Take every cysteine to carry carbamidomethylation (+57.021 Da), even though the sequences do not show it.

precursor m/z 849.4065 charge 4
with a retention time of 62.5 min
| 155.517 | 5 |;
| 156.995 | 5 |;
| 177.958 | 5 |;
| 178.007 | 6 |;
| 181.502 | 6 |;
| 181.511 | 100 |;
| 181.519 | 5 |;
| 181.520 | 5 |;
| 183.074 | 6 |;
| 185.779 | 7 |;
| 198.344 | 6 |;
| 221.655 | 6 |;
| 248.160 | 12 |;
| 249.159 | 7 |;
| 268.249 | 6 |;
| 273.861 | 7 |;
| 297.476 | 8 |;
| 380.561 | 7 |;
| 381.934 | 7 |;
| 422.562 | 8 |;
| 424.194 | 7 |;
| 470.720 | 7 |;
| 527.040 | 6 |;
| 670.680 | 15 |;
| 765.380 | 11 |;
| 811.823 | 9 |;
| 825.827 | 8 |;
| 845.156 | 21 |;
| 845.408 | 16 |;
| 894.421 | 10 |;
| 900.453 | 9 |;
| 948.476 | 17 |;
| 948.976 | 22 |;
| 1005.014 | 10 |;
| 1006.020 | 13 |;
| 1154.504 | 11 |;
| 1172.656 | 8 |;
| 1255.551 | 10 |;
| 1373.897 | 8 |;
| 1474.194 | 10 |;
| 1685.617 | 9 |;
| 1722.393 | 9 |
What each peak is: 248.160 (y2+) | 249.159 (a2+) | 765.380 (y7+) | 845.156 (p-NH3++++) | 845.408 (p-NH3++++ 13C) | 894.421 (y8+) | 948.476 (b16++) | 948.976 (b16++ 13C) | 1005.014 (b17++) | 1154.504 (y10+) | 1255.551 (y11+)
Interpretation: LYKEAEAFKIDVPDFELMTEMETDVMATK
P(correct): 0.90
Could also be: none close
Formula: C151H236N32O50S3; Monoisotopic mass: 3393.6070 Da; Precursor error: -3.0 ppm; Intensity explained: 31%; Bond coverage: 7 of 28; Residues whose order the peaks leave open: L1-E16, E20-M21, T23-A27, T28-K29

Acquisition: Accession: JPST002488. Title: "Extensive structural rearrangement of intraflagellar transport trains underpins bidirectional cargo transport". Sample from Chlamydomonas reinhardtii. Recorded for this sample: strain: CC-4422 (dhc1b-3, mt+); genotype: dhc1b-3 temperature-sensitive dynein-2 heavy chain mutant; material: cilia; treatment: 34 °C for 10 hours, in situ DSSO cross-linking; medium: Tris-acetate-phosphate (TAP); extract: DSSO cross-linked peptides, size exclusion chromatography fraction; fraction: SEC A4. The proteins had been digested by trypsin. Acquired on Orbitrap Eclipse.